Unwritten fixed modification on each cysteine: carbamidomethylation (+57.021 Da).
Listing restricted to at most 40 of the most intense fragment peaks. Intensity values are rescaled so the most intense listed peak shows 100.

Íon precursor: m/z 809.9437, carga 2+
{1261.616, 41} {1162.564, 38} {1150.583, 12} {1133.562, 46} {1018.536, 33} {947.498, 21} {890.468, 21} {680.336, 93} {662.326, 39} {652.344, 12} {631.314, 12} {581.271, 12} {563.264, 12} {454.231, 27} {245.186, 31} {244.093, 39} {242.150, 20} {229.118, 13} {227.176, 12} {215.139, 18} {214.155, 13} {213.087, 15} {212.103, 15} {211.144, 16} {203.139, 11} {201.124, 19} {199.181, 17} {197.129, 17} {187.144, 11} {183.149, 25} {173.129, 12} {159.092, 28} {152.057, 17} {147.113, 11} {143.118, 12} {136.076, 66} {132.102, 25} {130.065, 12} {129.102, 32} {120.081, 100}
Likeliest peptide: LDGHGTVPLGADQILL
Confidence: 99%
Molecular formula: C72H119N19O23 | Error: +0.1 ppm | Share of listed intensity explained: 58% | Backbone bonds with an ion: 10 of 15 | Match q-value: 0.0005 | Source protein: Phospholipid-transporting ATPase IA (Atp8a1, P70704) | Residues: 237-252 | Specificity: one end was not made by the enzyme | Stretches of unproven order: L1-D2, G3-T6, P8-L9
Assigned peaks: y1+ at 132.102, internal PL-CO at 183.149, internal VP at 197.129, a2+ at 201.124, internal PL at 211.144, internal QI-CO at 214.155, y2-H2O+ at 227.176, b2+ at 229.118, internal QI at 242.150, internal DQ at 244.093, y2+ at 245.186, internal PLGAD at 454.231, b6-H2O+ at 563.264, b6+ at 581.271, b13++ at 631.314, a7+ at 652.344, b7-H2O+ at 662.326, b7+ at 680.336, b9+ at 890.468, b10+ at 947.498, b11+ at 1018.536, b12+ at 1133.562, b13+ at 1261.616

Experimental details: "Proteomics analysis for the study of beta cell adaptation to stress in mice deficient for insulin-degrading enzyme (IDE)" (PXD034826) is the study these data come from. Species: Mus musculus. The sample: strain: NOD; material: pancreatic islets. Enzymatic digestion was performed using trypsin. Instrument used: timsTOF. The software merged each recognised isotope cluster into one peak at charge 1.